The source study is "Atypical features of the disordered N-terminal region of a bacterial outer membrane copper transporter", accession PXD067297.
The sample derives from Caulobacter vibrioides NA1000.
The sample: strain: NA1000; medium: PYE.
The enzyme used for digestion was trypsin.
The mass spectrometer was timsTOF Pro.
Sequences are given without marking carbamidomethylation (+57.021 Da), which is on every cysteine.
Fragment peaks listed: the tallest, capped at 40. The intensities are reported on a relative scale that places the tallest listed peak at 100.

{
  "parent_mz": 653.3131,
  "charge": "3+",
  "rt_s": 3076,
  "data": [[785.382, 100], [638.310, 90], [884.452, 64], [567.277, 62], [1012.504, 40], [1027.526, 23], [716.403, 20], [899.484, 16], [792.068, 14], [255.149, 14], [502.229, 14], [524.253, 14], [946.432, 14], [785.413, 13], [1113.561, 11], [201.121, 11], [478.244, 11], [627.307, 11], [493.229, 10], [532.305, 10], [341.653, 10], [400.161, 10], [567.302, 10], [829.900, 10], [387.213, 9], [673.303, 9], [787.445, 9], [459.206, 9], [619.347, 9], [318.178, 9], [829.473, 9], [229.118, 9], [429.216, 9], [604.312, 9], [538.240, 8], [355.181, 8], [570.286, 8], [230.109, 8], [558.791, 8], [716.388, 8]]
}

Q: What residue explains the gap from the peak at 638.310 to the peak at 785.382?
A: The match is phenylalanine (F): gap 147.072, residue mass 147.068.

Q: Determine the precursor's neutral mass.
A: Using (m/z − 1.00728) × 3, the mass is 1956.917 Da.

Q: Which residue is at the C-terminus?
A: Lysine (K).

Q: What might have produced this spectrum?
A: DIAQAAGMSTGAVFASFADK [99%]

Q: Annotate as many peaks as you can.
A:
  567.277 y5
  638.310 y6 +A
  785.382 y7 +F
  884.452 y8 +V
  478.244 y9^2 +A
  1012.504 y10 +G
  1113.561 y11 +T
  829.900 y17^2
  229.118 b2 +DI
  570.286 b6
  627.307 b7 +G
  946.432 b10 +MST
  201.121 a2
  318.178 int(AVF)

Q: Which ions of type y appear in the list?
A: y5, y6, y7, y8, y9, y10, y11 and y17.

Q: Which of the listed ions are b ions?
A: b2, b6, b7 and b10.

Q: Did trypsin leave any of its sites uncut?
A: There are none.